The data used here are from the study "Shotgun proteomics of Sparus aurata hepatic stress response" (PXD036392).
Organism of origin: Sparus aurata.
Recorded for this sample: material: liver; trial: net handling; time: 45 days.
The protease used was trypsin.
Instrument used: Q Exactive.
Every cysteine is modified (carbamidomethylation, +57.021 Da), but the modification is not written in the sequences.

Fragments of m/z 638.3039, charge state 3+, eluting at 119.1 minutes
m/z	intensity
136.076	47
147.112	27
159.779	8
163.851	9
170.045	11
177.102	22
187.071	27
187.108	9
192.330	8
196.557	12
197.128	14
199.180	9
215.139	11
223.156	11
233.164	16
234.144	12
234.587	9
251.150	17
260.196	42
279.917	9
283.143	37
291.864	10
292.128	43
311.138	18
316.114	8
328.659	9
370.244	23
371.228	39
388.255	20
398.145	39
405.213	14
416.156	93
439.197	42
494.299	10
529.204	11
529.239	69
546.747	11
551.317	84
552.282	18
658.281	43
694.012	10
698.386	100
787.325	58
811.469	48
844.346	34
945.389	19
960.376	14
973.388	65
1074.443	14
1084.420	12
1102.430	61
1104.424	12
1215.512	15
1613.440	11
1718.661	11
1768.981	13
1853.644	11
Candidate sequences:
1. DYHIEEGEELFYQLK 0.99
Molecular formula: C88H125N19O29
Calculated mass: 1911.8891 Da
Error: +0.4 ppm
Cleavages seen: 12 of 14
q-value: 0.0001
From protein: 3-hydroxyanthranilate 3,4-dioxygenase (HAAO, A0A671V7P0)
Location: 48-62
Protein's organism: Sparus aurata
Precursor neutral mass: 1911.890 Da
Matched peaks:
136.076	47	imm(Y)
147.112	27	y1
159.779	8	?
163.851	9	?
170.045	11	?
177.102	22	?
187.071	27	internal EG
187.108	9	?
192.330	8	?
196.557	12	?
197.128	14	?
199.180	9	?
215.139	11	?
223.156	11	internal HI-CO
233.164	16	?
234.144	12	?
234.587	9	?
251.150	17	internal HI
260.196	42	y2
279.917	9	?
283.143	37	internal FY-CO
291.864	10	?
292.128	43	internal YQ
311.138	18	internal FY
316.114	8	internal EEG
328.659	9	?
370.244	23	y3-H2O
371.228	39	y3-NH3
388.255	20	y3
398.145	39	b3-H2O
405.213	14	internal YQL
416.156	93	b3
439.197	42	internal FYQ
494.299	10	?
529.204	11	?
529.239	69	b4
546.747	11	?
551.317	84	y4
552.282	18	internal LFYQ
658.281	43	b5
694.012	10	?
698.386	100	y5
787.325	58	b6
811.469	48	y6
844.346	34	b7
945.389	19	a8
960.376	14	?
973.388	65	b8
1074.443	14	?
1084.420	12	b9-H2O
1102.430	61	b9
1104.424	12	?
1215.512	15	b10
1613.440	11	?
1718.661	11	?
1768.981	13	?
1853.644	11	?